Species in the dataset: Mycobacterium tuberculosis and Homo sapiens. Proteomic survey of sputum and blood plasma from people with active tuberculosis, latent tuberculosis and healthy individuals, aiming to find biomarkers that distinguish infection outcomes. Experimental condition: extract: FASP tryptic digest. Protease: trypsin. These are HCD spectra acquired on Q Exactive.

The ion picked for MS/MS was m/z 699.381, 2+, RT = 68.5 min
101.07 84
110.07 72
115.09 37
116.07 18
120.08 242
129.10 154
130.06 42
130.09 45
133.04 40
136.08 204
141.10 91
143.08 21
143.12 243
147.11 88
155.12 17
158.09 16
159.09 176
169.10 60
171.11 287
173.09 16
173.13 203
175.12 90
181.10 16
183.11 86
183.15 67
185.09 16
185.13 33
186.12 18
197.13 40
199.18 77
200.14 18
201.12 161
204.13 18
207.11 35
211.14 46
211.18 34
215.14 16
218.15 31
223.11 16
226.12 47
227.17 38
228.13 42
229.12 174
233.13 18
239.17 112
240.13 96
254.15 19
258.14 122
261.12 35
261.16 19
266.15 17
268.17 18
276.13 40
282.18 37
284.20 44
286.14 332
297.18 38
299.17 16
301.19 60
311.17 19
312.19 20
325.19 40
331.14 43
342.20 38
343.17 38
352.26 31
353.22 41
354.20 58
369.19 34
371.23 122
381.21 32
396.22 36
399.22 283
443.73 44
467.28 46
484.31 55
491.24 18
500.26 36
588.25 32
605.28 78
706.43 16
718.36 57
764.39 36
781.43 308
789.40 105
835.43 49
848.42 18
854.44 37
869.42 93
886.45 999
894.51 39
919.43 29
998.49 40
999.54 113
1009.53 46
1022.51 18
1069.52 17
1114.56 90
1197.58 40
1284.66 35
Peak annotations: 101.07 imm. Q; 143.12 a2; 158.09 y1-NH3; 171.11 b2; 175.12 y1; 282.18 LPA internal; 284.20 b3; 286.14 GLD internal; 299.17 ALN internal; 342.20 LDL internal; 371.23 a4; 381.21 b4-H2O; 396.22 PALN internal; 399.22 b4; 443.73 y7++; 491.24 y3; 588.25 y4-NH3; 605.28 y4; 718.36 y5; 789.40 y6; 869.42 y7-NH3; 886.45 y7; 999.54 y8; 1114.56 y9; 1284.66 y11
Suggested sequence: IGLDLPALNM[+57.0215]QR
Conf.: favoured, 70%
Observed mass: 1396.747 Da